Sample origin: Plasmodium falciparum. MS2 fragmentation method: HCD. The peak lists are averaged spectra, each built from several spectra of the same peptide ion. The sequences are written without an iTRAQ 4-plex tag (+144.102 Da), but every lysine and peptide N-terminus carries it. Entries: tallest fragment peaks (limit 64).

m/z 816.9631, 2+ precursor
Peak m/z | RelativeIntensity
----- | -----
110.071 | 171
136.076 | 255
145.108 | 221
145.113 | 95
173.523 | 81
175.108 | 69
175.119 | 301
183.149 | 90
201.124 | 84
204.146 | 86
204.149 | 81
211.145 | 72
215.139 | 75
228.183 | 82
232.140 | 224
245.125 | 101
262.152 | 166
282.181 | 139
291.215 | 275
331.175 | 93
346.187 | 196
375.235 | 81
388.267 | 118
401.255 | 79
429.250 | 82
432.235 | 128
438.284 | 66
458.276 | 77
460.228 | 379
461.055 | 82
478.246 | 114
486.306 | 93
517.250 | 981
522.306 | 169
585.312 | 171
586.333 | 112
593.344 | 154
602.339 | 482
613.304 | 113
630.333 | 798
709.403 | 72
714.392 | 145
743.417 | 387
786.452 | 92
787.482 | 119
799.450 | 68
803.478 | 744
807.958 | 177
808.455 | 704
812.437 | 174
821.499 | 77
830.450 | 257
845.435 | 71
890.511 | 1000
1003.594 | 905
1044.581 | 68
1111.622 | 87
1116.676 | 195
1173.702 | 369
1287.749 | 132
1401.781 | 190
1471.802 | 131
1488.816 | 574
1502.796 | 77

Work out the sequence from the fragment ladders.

Charge 2+ and m/z 816.9631 put the neutral mass of the precursor at 1631.912 Da.

y ladder (C-terminus first), start = water + proton (19.018):
y1 175.119: +156.101 = R
y2 262.152: +87.033 = S
y3 375.235: +113.083 = L/I
y4 522.306: +147.071 = F
y5 593.344: +71.038 = A
y7 803.478: +210.134 = a gap that may be L/I + P (this step gives no order)
y8 890.511: +87.033 = S
y9 1003.594: +113.083 = L/I
y10 1116.676: +113.082 = L/I
y11 1173.702: +57.026 = G
y12 1287.749: +114.047 = N
y13 1401.781: +114.032 = N
Subtract the last y ion from the whole peptide (MH+): 231.14 = S with the terminal +144.10

Stepping through the b ions from the N-terminus, beginning from a proton (1.007):
b1 232.140: +231.133 = S with the terminal +144.10
b2 346.187: +114.047 = N
b3 460.228: +114.041 = N
b4 517.250: +57.022 = G
b5 630.333: +113.083 = L/I
b6 743.417: +113.084 = L/I
b7 830.450: +87.033 = S
b(n) 1111.622: +281.172 = a stretch that the mass alone does not identify

That gives SNNGLLS[210.134]AFLSR; these steps do not settle the rest. L stands for leucine or isoleucine, which have the same mass.

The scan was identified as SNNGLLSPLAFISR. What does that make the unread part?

- PL: calculated 210.137, observed 210.134
The whole peptide comes to 1631.912 Da, against 1631.912 measured.

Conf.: firm
Fragment matches:
175.119: y1
262.152: y2
375.235: y3
522.306: y4
593.344: y5
803.478: y7
890.511: y8
1003.594: y9
1116.676: y10
1173.702: y11
1287.749: y12
1401.781: y13
232.140: b1
346.187: b2
460.228: b3
517.250: b4
630.333: b5
743.417: b6
830.450: b7
1111.622: b10
245.125: y2-NH3
786.452: y7-NH3
613.304: b5-NH3
812.437: b7-H2O
204.146: a1
432.235: a3
602.339: a5
807.958: p-H2O^2
808.455: p-NH3^2
183.149: internal PL-CO
201.124: internal LS
211.145: internal PL
282.181: internal PLA
429.250: internal PLAF
145.108: cleaved tag